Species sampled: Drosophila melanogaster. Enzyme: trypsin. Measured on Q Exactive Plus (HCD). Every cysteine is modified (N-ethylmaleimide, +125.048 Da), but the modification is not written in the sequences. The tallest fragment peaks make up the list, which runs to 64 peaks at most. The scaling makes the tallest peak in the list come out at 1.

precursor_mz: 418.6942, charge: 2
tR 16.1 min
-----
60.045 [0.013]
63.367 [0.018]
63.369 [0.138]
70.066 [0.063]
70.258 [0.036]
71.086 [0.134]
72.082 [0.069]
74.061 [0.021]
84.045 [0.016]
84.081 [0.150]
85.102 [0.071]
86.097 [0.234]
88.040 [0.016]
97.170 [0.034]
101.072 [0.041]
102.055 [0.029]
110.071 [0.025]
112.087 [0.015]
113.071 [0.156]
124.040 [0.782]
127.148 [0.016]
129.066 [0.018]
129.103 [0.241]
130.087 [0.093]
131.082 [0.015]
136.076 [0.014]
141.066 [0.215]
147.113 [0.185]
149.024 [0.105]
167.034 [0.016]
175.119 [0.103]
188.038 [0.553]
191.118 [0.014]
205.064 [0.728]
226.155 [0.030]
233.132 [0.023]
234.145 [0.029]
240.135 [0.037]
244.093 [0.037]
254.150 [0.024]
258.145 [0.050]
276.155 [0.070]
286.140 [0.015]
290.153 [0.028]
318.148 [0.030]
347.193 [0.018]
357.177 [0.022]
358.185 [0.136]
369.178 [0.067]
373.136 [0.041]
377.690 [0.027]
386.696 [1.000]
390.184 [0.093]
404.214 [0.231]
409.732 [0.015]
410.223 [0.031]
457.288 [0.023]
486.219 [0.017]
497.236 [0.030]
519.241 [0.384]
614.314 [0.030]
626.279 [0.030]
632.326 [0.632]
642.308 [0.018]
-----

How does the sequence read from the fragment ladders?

From precursor m/z 418.6942 and charge 2+, the neutral mass comes to 835.374 Da.

In the y series, reading runs from the C-terminus and begins at water plus a proton (19.018):
y1 147.113: +128.095 = K
y2 276.155: +129.042 = E
y3 347.193: +71.038 = A
y4 404.214: +57.021 = G
y5 519.241: +115.027 = D
y6 632.326: +113.085 = L/I
MH+ - last y ion: 204.06 = a gap, perhaps G + M(+15.99)

From the N-terminus, the b series, with one proton (1.007) as its origin:
b2 205.064: +204.057 = a gap, perhaps G + M(+15.99)
b3 318.148: +113.084 = L/I

Putting the steps together: [gap 204.057]LDGAEK. This is not a full sequence. Each L may be isoleucine.

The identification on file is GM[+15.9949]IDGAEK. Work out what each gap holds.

204.057 Da is GM[+15.9949], whose residues add up to 204.057.
Calculated mass 835.375 Da; observed 835.374 Da.

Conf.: almost certain, 99%
Peak annotations: 147.113 is y1 | 276.155 is y2 | 347.193 is y3 | 404.214 is y4 | 519.241 is y5 | 632.326 is y6 | 390.184 is y7 2+ | 205.064 is b2 | 318.148 is b3 | 129.103 is y1-H2O | 130.087 is y1-NH3 | 258.145 is y2-H2O | 614.314 is y6-H2O | 358.185 is y7-CH4SO 2+ | 141.066 is b2-CH4SO | 254.150 is b3-CH4SO | 369.178 is b4-CH4SO | 497.236 is b6-CH4SO | 626.279 is b7-CH4SO | 290.153 is a3 | 386.696 is precursor-CH4SO 2+ | 244.093 is int DGA | 286.140 is int IDG | 357.177 is int IDGA | 373.136 is int DGAE | 84.045 is Imm-E-H2O | 84.081 is Imm-K-NH3 | 86.097 is Imm-L/I | 88.040 is Imm-D | 102.055 is Imm-E